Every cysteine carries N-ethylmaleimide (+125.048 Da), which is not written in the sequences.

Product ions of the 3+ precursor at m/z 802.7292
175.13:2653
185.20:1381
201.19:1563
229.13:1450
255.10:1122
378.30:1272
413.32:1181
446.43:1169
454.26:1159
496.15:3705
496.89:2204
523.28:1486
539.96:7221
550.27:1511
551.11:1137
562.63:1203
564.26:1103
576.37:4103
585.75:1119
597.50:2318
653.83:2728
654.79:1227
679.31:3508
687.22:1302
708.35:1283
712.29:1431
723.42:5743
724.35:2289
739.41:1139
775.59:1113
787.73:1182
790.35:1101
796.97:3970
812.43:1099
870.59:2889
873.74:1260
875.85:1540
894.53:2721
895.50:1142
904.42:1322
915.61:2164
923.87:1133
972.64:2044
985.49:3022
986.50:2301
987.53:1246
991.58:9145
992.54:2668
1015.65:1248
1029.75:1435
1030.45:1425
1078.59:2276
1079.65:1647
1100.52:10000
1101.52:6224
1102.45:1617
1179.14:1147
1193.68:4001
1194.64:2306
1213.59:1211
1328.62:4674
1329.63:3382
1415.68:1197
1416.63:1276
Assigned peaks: no assignments
Suggested sequence: unknown

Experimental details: Species in the dataset: Homo sapiens and Mus musculus. The study asks whether disrupting selenocysteine metabolism upstream of GPX4 drives oxidative cell death, measuring protein S-cysteinylation. PSTK-knockout human HT-1080 cells and Txnrd1-knockout mouse Pfa1 cells were treated with or without buthionine sulfoximine to deplete glutathione, in the presence of liproxstatin-1, and cysteinylated, NEM-capped and unmodified cysteines were quantified in the same run. Recorded for this sample: extract: in-gel tryptic digest. Cleavage enzyme: trypsin. Instrument: Orbitrap Fusion Lumos (fragmentation by HCD). Fragment tolerance: 0.5 m/z.